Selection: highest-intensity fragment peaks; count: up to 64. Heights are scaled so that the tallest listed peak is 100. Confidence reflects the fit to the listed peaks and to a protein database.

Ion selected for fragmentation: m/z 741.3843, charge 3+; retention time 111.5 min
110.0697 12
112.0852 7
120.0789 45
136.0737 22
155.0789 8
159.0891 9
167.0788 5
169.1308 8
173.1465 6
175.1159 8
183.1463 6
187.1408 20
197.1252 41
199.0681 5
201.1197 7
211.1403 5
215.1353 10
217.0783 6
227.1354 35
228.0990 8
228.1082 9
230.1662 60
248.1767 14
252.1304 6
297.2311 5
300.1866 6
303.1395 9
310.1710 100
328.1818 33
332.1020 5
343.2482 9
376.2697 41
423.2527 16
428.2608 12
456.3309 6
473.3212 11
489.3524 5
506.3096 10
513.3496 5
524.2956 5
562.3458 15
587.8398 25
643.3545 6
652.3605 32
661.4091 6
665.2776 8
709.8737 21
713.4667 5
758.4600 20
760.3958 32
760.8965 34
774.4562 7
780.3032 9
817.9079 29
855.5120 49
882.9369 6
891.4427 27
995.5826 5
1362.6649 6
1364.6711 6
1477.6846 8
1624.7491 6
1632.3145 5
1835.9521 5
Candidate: [+42.0106]-ALTLFDTDEYRPPVWK[+229.1629]
Posterior probability: 99%
Monoisotopic mass: 2221.1622 Da | Precursor mass error: -14.0 ppm | Bond coverage: 14 of 15 | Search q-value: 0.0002 | Taxon: Mus musculus | Residues whose order the peaks leave open: A1-L2
Peak annotations: imm. R-17 112.0852, imm. F 120.0789, imm. Y 136.0737, imm. W 159.0891, internal PV-28 169.1308, internal LT-28 187.1408, internal PV 197.1252, internal DT-18 199.0681, internal LT 215.1353, internal DT 217.0783, b2 227.1354, intact tag 230.1662, a3 300.1866, b3-18 310.1710, b3 328.1818, internal DTD 332.1020, y1 376.2697, b4-18 423.2527, y5^2 428.2608, y6^2 506.3096, y2 562.3458, y7^2 587.8398, y8-18^2 643.3545, y8^2 652.3605, y3 661.4091, y9^2 709.8737, y4 758.4600, y10^2 760.3958, y10^2 13C 760.8965, y11^2 817.9079, y5 855.5120, y12^2 891.4427

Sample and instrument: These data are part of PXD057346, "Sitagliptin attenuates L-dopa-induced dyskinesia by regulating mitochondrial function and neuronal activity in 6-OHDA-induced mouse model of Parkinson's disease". Sample origin: Mus musculus. The sample: run type: fraction series; material: striatum; mixed conditions: vehicle + L-dopa and sitagliptin + L-dopa; fraction: fraction 03. The protease here was trypsin. Tandem mass spectra were obtained on Orbitrap Exploris 240 by means of HCD fragmentation.